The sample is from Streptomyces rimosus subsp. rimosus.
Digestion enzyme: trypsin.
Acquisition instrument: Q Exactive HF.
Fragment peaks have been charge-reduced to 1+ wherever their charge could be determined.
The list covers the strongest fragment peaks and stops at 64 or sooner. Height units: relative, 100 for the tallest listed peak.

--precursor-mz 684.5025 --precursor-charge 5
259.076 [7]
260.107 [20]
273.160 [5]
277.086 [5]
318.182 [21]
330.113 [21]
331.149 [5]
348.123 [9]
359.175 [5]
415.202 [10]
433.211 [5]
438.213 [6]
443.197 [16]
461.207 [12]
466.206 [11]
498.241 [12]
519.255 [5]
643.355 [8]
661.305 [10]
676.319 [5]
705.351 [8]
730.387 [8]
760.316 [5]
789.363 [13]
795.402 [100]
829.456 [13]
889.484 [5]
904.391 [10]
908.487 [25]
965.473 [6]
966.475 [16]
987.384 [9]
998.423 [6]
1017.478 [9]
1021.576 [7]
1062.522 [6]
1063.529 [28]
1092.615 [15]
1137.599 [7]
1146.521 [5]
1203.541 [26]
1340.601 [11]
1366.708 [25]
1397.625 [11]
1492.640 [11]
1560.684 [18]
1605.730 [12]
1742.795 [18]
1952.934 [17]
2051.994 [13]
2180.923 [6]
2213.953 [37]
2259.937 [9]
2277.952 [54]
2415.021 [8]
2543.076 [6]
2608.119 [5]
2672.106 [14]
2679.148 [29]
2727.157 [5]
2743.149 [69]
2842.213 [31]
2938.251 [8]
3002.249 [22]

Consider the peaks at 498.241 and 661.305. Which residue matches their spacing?
Delta = 163.064; match: tyrosine (Y) (residue mass 163.063).

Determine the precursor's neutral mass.
By the relation M = (m/z − 1.00728) × 5, M is 3417.476 Da.

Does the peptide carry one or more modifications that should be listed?
Yes, as follows: carbamidomethylation on C5 and oxidation on M17.

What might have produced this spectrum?
FAVVC[+57.0215]VAEGAHPAEGTM[+15.9949]DYGHGEIDQYGHER, 0.99

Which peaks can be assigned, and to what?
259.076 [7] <n/a>
260.107 [20] <n/a>
273.160 [5] <n/a>
277.086 [5] <n/a>
318.182 [21] <b3>
330.113 [21] <n/a>
331.149 [5] <n/a>
348.123 [9] <n/a>
359.175 [5] <internal-VVC[+57.0215]>
415.202 [10] <n/a>
433.211 [5] <n/a>
438.213 [6] <n/a>
443.197 [16] <n/a>
461.207 [12] <n/a>
466.206 [11] <n/a>
498.241 [12] <y4>
519.255 [5] <n/a>
643.355 [8] <n/a>
661.305 [10] <y5>
676.319 [5] <n/a>
705.351 [8] <n/a>
730.387 [8] <n/a>
760.316 [5] <n/a>
789.363 [13] <y6>
795.402 [100] <n/a>
829.456 [13] <n/a>
889.484 [5] <n/a>
904.391 [10] <y7>
908.487 [25] <n/a>
965.473 [6] <n/a>
966.475 [16] <n/a>
987.384 [9] <n/a>
998.423 [6] <n/a>
1017.478 [9] <y8>
1021.576 [7] <n/a>
1062.522 [6] <n/a>
1063.529 [28] <n/a>
1092.615 [15] <n/a>
1137.599 [7] <n/a>
1146.521 [5] <y9>
1203.541 [26] <y10>
1340.601 [11] <y11>
1366.708 [25] <n/a>
1397.625 [11] <y12>
1492.640 [11] <n/a>
1560.684 [18] <y13>
1605.730 [12] <n/a>
1742.795 [18] <n/a>
1952.934 [17] <n/a>
2051.994 [13] <n/a>
2180.923 [6] <n/a>
2213.953 [37] <y20-CH4SO>
2259.937 [9] <y20-H2O>
2277.952 [54] <y20>
2415.021 [8] <y21>
2543.076 [6] <y23>
2608.119 [5] <y24-CH4SO>
2672.106 [14] <y24>
2679.148 [29] <y25-CH4SO>
2727.157 [5] <n/a>
2743.149 [69] <y25>
2842.213 [31] <y26>
2938.251 [8] <y27-CH4SO>
3002.249 [22] <y27>

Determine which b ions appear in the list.
b3.

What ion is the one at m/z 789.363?
m/z 789.363 is labelled y6, which refers to the last 6 residues (QYGHER), charge 1+.